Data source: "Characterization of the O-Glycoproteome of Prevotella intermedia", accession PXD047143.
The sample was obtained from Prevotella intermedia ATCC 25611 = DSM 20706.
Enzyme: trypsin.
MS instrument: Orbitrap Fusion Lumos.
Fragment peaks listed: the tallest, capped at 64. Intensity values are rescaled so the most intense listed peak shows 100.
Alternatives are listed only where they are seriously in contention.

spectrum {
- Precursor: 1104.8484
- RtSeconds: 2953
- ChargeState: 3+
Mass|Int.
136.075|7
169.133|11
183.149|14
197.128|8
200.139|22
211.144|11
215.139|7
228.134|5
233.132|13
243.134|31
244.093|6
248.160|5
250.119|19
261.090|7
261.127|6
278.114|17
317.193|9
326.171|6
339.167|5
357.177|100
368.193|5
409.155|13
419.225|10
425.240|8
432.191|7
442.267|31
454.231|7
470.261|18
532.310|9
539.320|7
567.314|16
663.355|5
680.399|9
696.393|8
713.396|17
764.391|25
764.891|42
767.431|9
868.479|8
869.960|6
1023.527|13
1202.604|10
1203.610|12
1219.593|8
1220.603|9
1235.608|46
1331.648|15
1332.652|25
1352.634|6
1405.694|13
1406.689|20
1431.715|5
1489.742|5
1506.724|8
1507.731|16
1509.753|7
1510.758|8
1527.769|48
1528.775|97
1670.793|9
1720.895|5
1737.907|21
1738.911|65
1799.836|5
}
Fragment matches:
- 317.193: y3 +AAR
- 713.396: y7
- 1023.527: y9 +FY
- 1235.608: y11 +PD
- 261.127: b2 +M(+15.99)I
- 432.191: b4 +NG
- 197.128: b2-CH4SO
- 368.193: b4-CH4SO
- 233.132: a2
- 136.075: imm(Y)
Putative peptide: M(+15.99)INGIGLFC(+57.02)HEFSHTM(+15.99)GLPDFYPIADAAR
Est. probability: 0.90
Modifications: oxidation on M1, carbamidomethylation on C9 and oxidation on M16; Theoretical neutral mass: 3311.5202 Da; Intensity explained: 13%; Bonds covered: 6 of 28; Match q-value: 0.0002
Probable second peptide in the scan: LENIPIPVEGNYTATFTVTK/2 at m/z 1104.08, with b2 243.134, y2 248.160, b3 357.177, b4 470.261, b5 567.314, b6 680.399, y6 696.393, y7 767.431, y8 868.479, y11 1202.604, y12 1331.648, y14 1527.769, y16 1737.907